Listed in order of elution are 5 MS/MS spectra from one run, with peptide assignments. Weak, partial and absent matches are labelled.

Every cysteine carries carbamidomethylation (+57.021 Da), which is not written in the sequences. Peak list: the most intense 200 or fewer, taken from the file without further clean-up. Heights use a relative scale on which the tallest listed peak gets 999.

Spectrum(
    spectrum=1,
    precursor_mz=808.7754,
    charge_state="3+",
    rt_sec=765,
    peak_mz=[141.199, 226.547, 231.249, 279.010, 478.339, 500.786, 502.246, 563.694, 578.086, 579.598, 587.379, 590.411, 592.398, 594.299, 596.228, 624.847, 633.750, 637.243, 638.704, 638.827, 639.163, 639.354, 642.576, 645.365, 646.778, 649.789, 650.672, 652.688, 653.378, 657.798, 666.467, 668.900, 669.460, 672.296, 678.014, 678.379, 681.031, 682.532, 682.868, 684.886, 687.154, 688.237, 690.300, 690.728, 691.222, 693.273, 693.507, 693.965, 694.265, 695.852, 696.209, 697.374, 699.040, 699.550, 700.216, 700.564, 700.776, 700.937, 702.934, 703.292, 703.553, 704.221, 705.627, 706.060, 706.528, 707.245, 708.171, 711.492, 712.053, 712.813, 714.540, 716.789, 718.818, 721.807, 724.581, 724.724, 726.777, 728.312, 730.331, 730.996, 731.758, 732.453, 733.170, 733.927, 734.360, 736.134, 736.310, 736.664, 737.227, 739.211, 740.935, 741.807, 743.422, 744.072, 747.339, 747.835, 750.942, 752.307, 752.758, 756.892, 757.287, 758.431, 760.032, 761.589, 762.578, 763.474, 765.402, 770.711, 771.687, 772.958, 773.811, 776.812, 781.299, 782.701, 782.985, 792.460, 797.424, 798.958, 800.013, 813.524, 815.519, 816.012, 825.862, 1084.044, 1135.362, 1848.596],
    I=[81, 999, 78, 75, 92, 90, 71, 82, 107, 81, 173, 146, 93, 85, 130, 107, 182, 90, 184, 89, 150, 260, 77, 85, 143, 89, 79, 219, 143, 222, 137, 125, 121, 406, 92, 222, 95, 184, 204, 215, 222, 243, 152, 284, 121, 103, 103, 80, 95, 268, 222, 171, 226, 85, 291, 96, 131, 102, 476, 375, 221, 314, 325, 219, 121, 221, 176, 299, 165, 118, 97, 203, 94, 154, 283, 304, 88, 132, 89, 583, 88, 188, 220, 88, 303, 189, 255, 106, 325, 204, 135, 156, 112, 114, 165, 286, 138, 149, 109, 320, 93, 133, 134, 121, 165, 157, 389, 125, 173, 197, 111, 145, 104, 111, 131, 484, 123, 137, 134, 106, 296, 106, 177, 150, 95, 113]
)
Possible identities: unassigned

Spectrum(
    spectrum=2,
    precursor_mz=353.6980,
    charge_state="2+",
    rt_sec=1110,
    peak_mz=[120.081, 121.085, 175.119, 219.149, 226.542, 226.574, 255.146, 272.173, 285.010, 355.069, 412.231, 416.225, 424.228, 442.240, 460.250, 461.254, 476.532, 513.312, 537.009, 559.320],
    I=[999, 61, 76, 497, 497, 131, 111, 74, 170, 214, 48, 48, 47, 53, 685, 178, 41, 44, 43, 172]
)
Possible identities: unassigned

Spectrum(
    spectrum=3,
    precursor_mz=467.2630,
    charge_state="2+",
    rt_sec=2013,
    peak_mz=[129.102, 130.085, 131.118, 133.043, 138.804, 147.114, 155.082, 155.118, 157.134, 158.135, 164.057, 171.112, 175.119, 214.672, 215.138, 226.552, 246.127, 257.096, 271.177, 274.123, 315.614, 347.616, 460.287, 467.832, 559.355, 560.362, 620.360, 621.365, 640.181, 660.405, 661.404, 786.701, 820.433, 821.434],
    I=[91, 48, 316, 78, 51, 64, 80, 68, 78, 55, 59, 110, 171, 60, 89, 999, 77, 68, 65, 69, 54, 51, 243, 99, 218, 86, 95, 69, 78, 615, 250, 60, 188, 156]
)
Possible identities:
1) LCTVATLR (confidence 95%)
Theoretical neutral mass: 932.5113 Da; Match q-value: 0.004; Taxon: Homo sapiens
Ions assigned:
ion	m/z
imm(C(cam))	133.04
y1	175.12
a2	246.13
y2-NH3	271.18
b2	274.12
y4	460.29
y5	559.36
y5 M+1	560.36
y6	660.41
y6 M+1	661.40
y7	820.43
y7 M+1	821.43

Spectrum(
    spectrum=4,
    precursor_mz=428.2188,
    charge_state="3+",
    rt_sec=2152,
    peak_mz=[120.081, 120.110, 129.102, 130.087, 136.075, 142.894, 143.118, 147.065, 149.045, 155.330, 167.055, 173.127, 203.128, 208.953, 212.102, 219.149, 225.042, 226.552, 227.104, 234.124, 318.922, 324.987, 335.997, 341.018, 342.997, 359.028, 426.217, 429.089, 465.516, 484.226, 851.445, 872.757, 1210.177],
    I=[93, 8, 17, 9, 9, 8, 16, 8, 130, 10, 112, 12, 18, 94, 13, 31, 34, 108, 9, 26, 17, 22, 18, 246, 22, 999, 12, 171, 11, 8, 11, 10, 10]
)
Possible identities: no confident match

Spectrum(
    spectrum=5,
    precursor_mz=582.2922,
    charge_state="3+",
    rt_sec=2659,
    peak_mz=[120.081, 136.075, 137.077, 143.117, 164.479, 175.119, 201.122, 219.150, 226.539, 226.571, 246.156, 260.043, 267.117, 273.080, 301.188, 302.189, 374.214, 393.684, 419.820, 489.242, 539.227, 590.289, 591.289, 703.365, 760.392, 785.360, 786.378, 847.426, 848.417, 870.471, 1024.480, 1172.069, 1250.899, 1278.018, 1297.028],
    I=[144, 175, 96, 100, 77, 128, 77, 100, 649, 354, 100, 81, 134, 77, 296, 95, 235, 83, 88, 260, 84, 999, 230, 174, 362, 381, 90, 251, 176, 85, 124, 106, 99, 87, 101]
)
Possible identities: not identified

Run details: The specimen is from Fervidobacterium gondwanense DSM 13020. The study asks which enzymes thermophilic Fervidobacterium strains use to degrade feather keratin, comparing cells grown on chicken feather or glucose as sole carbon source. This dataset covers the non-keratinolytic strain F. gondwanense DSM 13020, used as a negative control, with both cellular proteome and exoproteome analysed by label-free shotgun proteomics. The sample: strain: DSM 13020; genome: CP126501. Enzyme: trypsin. Instrument used: Orbitrap Exploris 480.